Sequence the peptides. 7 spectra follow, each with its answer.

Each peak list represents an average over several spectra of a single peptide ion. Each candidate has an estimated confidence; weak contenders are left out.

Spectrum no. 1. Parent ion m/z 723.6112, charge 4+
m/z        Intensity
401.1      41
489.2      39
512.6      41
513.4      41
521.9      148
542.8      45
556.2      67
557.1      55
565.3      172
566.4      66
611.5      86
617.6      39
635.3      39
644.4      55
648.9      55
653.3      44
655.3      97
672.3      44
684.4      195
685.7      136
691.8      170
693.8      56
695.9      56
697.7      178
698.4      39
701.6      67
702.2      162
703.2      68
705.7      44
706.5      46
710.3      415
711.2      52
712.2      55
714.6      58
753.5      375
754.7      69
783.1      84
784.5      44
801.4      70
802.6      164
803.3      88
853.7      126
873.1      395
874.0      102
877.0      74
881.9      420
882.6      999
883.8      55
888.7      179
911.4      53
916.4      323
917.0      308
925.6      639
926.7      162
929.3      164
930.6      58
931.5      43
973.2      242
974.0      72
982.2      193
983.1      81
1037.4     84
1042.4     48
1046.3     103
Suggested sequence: VETTDGVVQLSGTVDSQAQSDRAESIAK
Certainty: fairly confident, 90%
Modified residues: none
Theoretical neutral mass: 2890.4156 Da
Source protein: Osmotically-inducible protein Y (osmY, P0AFH8)
Fragment annotation: {"753.5": "y14(2+)", "803.3": "y15(2+)", "853.7": "y16(2+)", "881.9": "y17(2+)", "925.6": "y18(2+)", "982.2": "y19(2+)", "655.3": "y19(3+)", "1046.3": "y20(2+)", "697.7": "y20(3+)", "888.7": "y26(3+)", "702.2": "b7", "801.4": "b8", "929.3": "b9", "1042.4": "b10", "521.9": "b10(2+)", "873.1": "y17-H2O(2+)", "973.2": "y19-H2O(2+)", "684.4": "b7-H2O", "911.4": "b9-H2O", "703.2": "b7 iso1"}

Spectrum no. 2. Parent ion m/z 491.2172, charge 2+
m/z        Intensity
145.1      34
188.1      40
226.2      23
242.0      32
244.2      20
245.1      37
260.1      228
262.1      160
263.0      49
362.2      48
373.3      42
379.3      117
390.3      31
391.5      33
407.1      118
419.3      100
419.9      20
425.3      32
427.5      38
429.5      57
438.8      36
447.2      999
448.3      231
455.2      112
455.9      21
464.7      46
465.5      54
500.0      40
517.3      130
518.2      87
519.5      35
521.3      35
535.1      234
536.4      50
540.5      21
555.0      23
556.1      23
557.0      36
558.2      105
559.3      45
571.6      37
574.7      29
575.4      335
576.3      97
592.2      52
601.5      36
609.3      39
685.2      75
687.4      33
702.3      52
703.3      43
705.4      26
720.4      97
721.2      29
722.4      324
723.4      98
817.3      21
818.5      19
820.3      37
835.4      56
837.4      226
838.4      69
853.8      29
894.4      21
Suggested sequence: SGDFQGQDK
Certainty: confident, 99%
Modified residues: none
Theoretical neutral mass: 980.4199 Da
Source protein: Uncharacterized protein YheO (yheO, P64624)
Fragment annotation: {"262.1": "y2", "390.3": "y3", "447.2": "y4", "575.4": "y5", "722.4": "y6", "837.4": "y7", "419.3": "y7(2+)", "894.4": "y8", "145.1": "b2", "260.1": "b3", "407.1": "b4", "535.1": "b5", "592.2": "b6", "720.4": "b7", "835.4": "b8", "244.2": "y2-H2O", "245.1": "y2-NH3", "558.2": "y5-NH3", "705.4": "y6-NH3", "242.0": "b3-H2O", "517.3": "b5-H2O", "702.3": "b7-H2O", "817.3": "b8-H2O", "448.3": "y4 iso1", "559.3": "y5-NH3 iso1", "576.3": "y5 iso1", "723.4": "y6 iso1", "838.4": "y7 iso1"}

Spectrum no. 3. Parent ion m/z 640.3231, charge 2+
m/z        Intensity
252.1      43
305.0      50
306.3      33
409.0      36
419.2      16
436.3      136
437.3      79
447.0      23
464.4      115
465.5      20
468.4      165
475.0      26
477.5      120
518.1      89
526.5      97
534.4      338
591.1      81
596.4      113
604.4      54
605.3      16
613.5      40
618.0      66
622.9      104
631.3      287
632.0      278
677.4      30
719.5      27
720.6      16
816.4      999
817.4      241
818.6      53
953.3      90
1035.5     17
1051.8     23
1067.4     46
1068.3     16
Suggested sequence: VLNHPDETQAR
Certainty: confident, 99%
Modified residues: none
Theoretical neutral mass: 1278.6317 Da
Source protein: Sensor histidine kinase CusS (cusS, P77485)
Fragment annotation: {"604.4": "y5", "719.5": "y6", "816.4": "y7", "409.0": "y7(2+)", "953.3": "y8", "477.5": "y8(2+)", "1067.4": "y9", "534.4": "y9(2+)", "591.1": "y10(2+)", "464.4": "b4", "518.1": "b9(2+)", "468.4": "y8-H2O(2+)", "436.3": "a4", "631.3": "parent-H2O(2+)", "465.5": "b4 iso1", "605.3": "y5 iso1", "720.6": "y6 iso1", "817.4": "y7 iso1", "1068.3": "y9 iso1"}

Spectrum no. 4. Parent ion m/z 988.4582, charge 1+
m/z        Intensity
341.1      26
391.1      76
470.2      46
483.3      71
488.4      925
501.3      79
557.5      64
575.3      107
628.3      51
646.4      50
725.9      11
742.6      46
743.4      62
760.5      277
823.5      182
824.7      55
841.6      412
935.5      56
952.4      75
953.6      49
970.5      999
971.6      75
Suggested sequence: VENASPKDE
Certainty: confident, 99%
Modified residues: none
Theoretical neutral mass: 987.4509 Da
Source protein: Integration host factor subunit alpha (ihfA, P0A6X7)
Fragment annotation: {"488.4": "y4", "575.3": "y5", "646.4": "y6", "760.5": "y7", "841.6": "b8", "483.3": "b5-H2O", "823.5": "b8-H2O", "970.5": "parent-H2O"}

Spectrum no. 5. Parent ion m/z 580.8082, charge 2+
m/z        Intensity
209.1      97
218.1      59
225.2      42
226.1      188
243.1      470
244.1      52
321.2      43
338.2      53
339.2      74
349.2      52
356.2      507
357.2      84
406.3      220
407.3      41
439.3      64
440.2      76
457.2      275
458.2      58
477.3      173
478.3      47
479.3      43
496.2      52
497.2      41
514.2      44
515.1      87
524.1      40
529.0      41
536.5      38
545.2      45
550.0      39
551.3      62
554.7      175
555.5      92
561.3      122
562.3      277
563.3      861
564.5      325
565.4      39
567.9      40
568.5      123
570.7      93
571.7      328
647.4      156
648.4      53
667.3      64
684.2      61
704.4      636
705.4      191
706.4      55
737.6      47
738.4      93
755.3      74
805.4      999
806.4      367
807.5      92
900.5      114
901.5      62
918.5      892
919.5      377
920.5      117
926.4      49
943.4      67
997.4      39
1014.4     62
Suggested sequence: NQLTGGLAGMAK
Certainty: confident, 99%
Modified residues: none
Theoretical neutral mass: 1159.6019 Da
Source protein: Dihydrolipoyl dehydrogenase (lpdA, P0A9P0)
Fragment annotation: {"218.1": "y2", "349.2": "y3", "406.3": "y4", "477.3": "y5", "647.4": "y7", "704.4": "y8", "805.4": "y9", "918.5": "y10", "243.1": "b2", "356.2": "b3", "457.2": "b4", "514.2": "b5", "755.3": "b8", "943.4": "b10", "1014.4": "b11", "900.5": "y10-H2O", "225.2": "b2-H2O", "226.1": "b2-NH3", "338.2": "b3-H2O", "339.2": "b3-NH3", "439.3": "b4-H2O", "440.2": "b4-NH3", "496.2": "b5-H2O", "667.3": "b7-NH3", "738.4": "b8-NH3", "926.4": "b10-NH3", "997.4": "b11-NH3", "571.7": "parent-H2O(2+)", "357.2": "b3 iso1", "407.3": "y4 iso1", "458.2": "b4 iso1", "478.3": "y5 iso1", "648.4": "y7 iso1", "705.4": "y8 iso1", "806.4": "y9 iso1", "919.5": "y10 iso1"}

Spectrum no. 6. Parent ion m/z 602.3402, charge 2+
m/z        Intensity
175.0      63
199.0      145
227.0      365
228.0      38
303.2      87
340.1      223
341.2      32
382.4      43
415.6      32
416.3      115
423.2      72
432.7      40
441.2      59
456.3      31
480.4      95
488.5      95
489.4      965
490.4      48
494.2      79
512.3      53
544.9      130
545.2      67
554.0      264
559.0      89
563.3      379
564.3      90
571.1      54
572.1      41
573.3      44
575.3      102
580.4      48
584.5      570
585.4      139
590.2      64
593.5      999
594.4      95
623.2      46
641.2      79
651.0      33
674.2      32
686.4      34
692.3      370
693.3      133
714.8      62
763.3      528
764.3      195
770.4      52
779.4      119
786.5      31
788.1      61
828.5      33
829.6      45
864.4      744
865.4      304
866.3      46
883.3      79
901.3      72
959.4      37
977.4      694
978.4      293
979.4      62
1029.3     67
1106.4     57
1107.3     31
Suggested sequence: PELTAEFIKR
Certainty: confident, 99%
Modified residues: none
Theoretical neutral mass: 1202.6659 Da
Source protein: Trigger factor (tig, P0A850)
Fragment annotation: {"175.0": "y1", "303.2": "y2", "416.3": "y3", "563.3": "y4", "692.3": "y5", "763.3": "y6", "864.4": "y7", "432.7": "y7(2+)", "977.4": "y8", "489.4": "y8(2+)", "554.0": "y9(2+)", "227.0": "b2", "340.1": "b3", "441.2": "b4", "512.3": "b5", "641.2": "b6", "901.3": "b8", "959.4": "y8-H2O", "480.4": "y8-H2O(2+)", "544.9": "y9-H2O(2+)", "423.2": "b4-H2O", "494.2": "b5-H2O", "623.2": "b6-H2O", "770.4": "b7-H2O", "883.3": "b8-H2O", "199.0": "a2", "593.5": "parent-H2O(2+)", "564.3": "y4 iso1", "693.3": "y5 iso1", "764.3": "y6 iso1", "865.4": "y7 iso1", "978.4": "y8 iso1"}

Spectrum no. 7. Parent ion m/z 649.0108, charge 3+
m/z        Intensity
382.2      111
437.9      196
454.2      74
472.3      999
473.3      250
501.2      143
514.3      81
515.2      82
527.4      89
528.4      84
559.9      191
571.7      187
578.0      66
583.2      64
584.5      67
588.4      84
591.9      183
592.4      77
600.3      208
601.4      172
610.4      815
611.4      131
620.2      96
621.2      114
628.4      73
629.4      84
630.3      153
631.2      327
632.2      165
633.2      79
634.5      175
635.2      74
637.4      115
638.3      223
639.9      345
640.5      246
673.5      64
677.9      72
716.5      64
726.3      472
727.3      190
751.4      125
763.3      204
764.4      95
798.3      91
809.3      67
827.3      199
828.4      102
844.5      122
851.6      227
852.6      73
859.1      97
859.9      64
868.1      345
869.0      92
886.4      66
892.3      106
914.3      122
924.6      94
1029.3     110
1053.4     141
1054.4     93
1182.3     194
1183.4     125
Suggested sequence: PLFRPDTPEEYKPTVR
Certainty: confident, 99%
Modified residues: none
Theoretical neutral mass: 1944.0105 Da
Source protein: Glutathione S-transferase GstA (gstA, P0A9D2)
Fragment annotation: {"472.3": "y4", "600.3": "y5", "763.3": "y6", "382.2": "y6(2+)", "892.3": "y7", "559.9": "y9(2+)", "610.4": "y10(2+)", "716.5": "y12(2+)", "868.1": "y14(2+)", "924.6": "y15(2+)", "514.3": "b4", "726.3": "b6", "827.3": "b7", "1053.4": "b9", "527.4": "b9(2+)", "591.9": "b10(2+)", "673.5": "b11(2+)", "886.4": "b15(2+)", "809.3": "b7-H2O", "473.3": "y4 iso1", "727.3": "b6 iso1", "764.4": "y6 iso1", "828.4": "b7 iso1", "1054.4": "b9 iso1"}

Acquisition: Source species: Escherichia coli. Fragmented by CID. The fragment scans are low resolution (about ±0.5 m/z).